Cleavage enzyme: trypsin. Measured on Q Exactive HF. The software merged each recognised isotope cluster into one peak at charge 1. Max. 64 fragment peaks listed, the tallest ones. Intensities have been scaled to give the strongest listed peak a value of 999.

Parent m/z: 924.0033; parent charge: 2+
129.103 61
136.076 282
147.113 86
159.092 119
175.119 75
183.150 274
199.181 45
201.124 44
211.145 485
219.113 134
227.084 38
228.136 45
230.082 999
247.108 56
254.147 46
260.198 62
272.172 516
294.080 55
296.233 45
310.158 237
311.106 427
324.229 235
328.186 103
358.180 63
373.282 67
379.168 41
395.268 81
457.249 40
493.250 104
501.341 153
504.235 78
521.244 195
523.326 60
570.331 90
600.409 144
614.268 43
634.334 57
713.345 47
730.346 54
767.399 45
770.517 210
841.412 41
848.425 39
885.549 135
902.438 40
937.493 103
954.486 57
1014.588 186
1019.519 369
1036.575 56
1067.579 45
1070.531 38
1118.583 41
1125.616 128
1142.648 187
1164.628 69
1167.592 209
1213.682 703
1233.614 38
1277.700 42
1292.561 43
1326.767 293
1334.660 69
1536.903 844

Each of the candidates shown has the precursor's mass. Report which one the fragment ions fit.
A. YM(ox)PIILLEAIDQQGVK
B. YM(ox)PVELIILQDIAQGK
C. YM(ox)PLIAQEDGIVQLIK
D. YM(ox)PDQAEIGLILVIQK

C. For the b and y ions, the match counts are 7 for A, 3 for B, 15 for C and 4 for D.

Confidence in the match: 0.99
Identified fragments: 129.103 y1-H2O, 136.076 immonium Y, 147.113 y1, 183.150 int. PL-CO, 211.145 int. PL, 228.136 int. VQ, 247.108 b2-CH4SO, 260.198 y2, 311.106 b2, 324.229 int. PLI, 358.180 int. M(ox)PL, 373.282 y3, 395.268 int. PLIA, 457.249 b4-CH4SO, 493.250 a4, 501.341 y4, 521.244 b4, 523.326 int. PLIAQ, 570.331 b5-CH4SO, 600.409 y5, 634.334 b5, 770.517 y7, 885.549 y8, 1014.588 y9, 1125.616 y10-NH3, 1142.648 y10, 1213.682 y11, 1326.767 y12, 1536.903 y14